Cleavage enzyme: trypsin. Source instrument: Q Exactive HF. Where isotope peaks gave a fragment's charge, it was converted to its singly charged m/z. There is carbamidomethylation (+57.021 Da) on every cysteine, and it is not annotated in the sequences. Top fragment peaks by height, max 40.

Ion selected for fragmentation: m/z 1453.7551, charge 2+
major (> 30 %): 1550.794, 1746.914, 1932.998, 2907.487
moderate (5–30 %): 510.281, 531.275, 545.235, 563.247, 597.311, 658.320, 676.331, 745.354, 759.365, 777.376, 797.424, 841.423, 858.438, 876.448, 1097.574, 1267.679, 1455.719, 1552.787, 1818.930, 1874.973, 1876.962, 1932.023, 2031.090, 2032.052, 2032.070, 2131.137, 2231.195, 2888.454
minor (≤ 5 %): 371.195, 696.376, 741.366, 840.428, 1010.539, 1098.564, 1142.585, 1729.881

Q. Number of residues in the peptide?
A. Number of residues: 29.

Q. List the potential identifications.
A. SFAQELTVVGGAPVPADAVSNVTVSPTHR (very strong)

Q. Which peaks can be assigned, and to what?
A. {"int. QEL": 371.195, "y4": 510.281, "b5-H2O": 545.235, "b5": 563.247, "y5": 597.311, "b6-H2O": 658.320, "b6": 676.331, "y6": 696.376, "b7-H2O": 759.365, "b7": 777.376, "y7": 797.424, "b8-H2O": 858.438, "b8": 876.448, "y9": 1010.539, "y10": 1097.574, "b12-H2O": 1142.585, "y12": 1267.679, "y15": 1550.794, "y17-NH3": 1729.881, "y17": 1746.914, "y19": 1874.973, "y23": 2231.195}

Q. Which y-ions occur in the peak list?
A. y4, y5, y6, y7, y9, y10, y12, y15, y17, y19 and y23.

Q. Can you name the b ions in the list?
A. b5, b6, b7 and b8.

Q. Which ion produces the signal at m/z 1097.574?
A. For m/z 1097.574, the assignment is y10: the last 10 residues (SNVTVSPTHR), charge 1+.

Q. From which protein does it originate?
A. Enhanced intracellular survival protein (eis2, A0ABY3Z106), residues 62 to 90.